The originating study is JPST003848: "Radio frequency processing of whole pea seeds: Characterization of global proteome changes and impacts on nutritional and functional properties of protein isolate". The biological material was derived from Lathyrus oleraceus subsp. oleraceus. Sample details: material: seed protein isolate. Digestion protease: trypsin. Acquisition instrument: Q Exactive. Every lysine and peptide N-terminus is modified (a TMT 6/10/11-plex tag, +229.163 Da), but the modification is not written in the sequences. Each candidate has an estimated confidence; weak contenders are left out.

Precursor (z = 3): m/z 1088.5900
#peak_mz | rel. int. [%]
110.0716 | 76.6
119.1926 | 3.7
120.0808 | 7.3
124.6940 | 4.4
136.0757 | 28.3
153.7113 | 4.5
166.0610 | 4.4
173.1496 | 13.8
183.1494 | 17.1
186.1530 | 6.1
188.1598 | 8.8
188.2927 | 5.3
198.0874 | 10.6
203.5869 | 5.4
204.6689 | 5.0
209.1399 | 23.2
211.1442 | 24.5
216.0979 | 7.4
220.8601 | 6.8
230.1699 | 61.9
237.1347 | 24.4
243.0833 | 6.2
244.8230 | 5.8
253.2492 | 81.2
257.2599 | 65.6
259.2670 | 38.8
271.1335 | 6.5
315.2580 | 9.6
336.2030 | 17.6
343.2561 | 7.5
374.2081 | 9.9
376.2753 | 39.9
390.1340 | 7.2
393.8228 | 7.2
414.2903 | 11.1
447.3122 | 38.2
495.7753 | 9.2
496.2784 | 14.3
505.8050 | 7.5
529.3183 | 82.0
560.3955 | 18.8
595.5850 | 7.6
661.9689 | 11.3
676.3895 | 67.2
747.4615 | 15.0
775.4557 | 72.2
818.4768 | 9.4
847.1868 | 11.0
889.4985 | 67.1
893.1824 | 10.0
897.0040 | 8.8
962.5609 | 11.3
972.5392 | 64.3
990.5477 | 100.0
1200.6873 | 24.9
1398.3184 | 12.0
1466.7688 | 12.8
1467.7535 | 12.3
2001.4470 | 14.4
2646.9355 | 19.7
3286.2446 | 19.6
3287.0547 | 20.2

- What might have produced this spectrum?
  LADFVNTPLYVVHVMSIDAMEEIAK, high, 99%

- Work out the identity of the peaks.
  110.0716 is imm H, 120.0808 is imm F, 136.0757 is imm Y, 183.1494 is int(PL-28), 198.0874 is int(NT-18), 209.1399 is int(VH-28), 211.1442 is int(PL), 216.0979 is int(NT), 230.1699 is cleaved tag, 237.1347 is int(VH), 315.2580 is a1, 336.2030 is int(VVH), 343.2561 is b1, 374.2081 is int(PLY), 376.2753 is y1, 390.1340 is int(MEE), 414.2903 is b2, 447.3122 is y2, 529.3183 is b3, 560.3955 is y3, 676.3895 is b4, 747.4615 is a5, 775.4557 is b5, 818.4768 is y5, 889.4985 is b6, 972.5392 is b7-18, 990.5477 is b7, 1200.6873 is b9, 1466.7688 is y11

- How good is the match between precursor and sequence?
  The error is +2.9 ppm, given a calculated m/z of 1088.5869.